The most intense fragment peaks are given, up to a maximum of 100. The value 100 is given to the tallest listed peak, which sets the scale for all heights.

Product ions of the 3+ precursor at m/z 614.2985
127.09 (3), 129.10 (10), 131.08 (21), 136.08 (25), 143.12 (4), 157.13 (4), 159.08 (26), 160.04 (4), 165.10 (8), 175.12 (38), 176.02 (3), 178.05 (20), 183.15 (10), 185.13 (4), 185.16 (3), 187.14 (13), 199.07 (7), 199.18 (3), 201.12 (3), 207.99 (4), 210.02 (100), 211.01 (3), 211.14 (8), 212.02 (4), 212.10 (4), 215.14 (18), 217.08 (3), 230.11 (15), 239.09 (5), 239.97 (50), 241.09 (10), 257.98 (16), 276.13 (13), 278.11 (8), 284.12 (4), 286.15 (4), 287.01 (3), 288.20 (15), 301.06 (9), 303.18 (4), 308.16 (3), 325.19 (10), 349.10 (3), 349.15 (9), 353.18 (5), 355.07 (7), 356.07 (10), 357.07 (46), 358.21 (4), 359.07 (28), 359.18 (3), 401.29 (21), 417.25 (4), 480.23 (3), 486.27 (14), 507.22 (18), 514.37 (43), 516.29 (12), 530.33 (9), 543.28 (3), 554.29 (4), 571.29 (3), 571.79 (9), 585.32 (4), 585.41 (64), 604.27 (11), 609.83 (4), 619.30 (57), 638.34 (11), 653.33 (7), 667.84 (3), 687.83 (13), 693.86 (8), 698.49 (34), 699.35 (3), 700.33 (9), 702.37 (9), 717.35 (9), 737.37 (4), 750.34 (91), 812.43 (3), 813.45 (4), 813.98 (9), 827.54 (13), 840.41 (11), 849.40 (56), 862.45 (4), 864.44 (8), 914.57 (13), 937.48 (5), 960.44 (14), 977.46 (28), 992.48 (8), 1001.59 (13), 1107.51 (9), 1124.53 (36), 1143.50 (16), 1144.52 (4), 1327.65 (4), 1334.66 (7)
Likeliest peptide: SAAYNPLFQVMCNVQR
Estimated confidence: 0.99
Modified residues: none | Elemental formula: C80H125N23O23S2 | Theoretical neutral mass: 1839.8760 Da | Precursor error: -1.3 ppm | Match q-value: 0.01 | Protein: PvdL (pvdL, Q9I157) | Protein positions: 2067-2082 | Measured neutral mass: 1839.874 Da | Order not shown by the fragments: S1-A2, Y4-N5, N13-V14
Ions assigned: 175.12: y1+; 303.18: y2+; 516.29: y4+; 619.30: y5+; 750.34: y6+; 849.40: y7+; 977.46: y8+; 1124.53: y9+; 1334.66: y11+; 667.84: y11++; 159.08: b2+; 230.11: b3+; 507.22: b5+; 604.27: b6+; 717.35: b7+; 992.48: b9+; 286.15: y2-NH3+; 960.44: y8-NH3+; 1107.51: y9-NH3+; 212.10: b3-H2O+; 700.33: b7-NH3+; 131.08: a2+; 325.19: int. NPL; 349.10: int. MCN; 349.15: int. AYN; 358.21: int. PLF; 486.27: int. PLFQ; 136.08: imm(Y)

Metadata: The biological material was derived from Pseudomonas aeruginosa PAO1. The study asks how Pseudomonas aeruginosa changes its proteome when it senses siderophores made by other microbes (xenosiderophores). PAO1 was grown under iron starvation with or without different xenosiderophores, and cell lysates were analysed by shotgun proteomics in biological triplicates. Recorded for this sample: strain: PAO1; material: cell lysate; medium: iron-starvation medium. Cleaved with trypsin. Analysis was carried out on Q Exactive.